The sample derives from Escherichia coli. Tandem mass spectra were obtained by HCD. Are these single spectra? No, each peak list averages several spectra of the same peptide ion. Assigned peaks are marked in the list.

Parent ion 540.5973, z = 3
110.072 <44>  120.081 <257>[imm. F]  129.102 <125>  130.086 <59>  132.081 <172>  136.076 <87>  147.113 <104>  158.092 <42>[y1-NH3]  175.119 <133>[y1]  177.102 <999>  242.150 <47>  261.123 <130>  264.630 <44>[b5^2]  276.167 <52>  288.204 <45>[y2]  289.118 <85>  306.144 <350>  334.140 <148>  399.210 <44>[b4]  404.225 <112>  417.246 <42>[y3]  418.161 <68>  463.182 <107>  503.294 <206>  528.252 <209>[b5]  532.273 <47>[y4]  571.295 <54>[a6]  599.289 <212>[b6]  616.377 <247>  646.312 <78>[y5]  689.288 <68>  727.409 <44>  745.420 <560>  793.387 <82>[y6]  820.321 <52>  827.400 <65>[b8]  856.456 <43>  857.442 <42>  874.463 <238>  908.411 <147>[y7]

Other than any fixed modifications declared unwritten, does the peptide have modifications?
Negative.

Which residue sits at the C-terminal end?
Arginine, i.e. R.

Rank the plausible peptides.
* RGANEAIDFNDELR [99%]

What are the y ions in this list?
y1, y2, y3, y4, y5, y6 and y7.